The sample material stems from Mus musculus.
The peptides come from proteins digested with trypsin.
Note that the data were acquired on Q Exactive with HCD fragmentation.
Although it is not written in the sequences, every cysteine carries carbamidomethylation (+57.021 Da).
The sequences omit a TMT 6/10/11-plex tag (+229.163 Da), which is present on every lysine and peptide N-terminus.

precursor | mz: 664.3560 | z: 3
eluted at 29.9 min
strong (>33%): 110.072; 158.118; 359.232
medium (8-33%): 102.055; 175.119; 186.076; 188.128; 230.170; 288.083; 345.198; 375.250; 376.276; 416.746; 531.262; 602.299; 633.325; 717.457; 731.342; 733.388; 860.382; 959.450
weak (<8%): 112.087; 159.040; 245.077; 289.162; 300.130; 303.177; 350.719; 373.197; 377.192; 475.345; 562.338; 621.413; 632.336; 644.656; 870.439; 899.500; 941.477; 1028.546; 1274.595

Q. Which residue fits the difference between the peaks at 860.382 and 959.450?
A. The difference is 99.068, which corresponds to valine (V), residue mass 99.068.

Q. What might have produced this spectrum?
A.
#1 DGEAEEVVTN[Deamidated]GKQR, probability 0.99

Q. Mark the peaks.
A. 175.119 = y1 +R, 303.177 = y2 +Q, 717.457 = y4 +GK, 359.232 = y4++, 416.746 = y5++ +N[Deamidated], 345.198 = b1 +D, 531.262 = b3 +GE, 602.299 = b4 +A, 731.342 = b5 +E, 860.382 = b6 +E, 959.450 = b7 +V, 1274.595 = b10 +VTN[Deamidated], 350.719 = y4-NH3++, 102.055 = immonium E, 112.087 = immonium R-NH3, 230.170 = tag ion

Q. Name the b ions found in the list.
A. b1, b3, b4, b5, b6, b7 and b10.

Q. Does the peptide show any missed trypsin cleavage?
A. The number of missed sites is 1: after K12.

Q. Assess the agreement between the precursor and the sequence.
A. Compared with the calculated m/z (664.3530), the error amounts to +4.5 ppm.

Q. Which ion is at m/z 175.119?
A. The peak at m/z 175.119 is assigned to y1, which represents the last residue (R), charge 1+.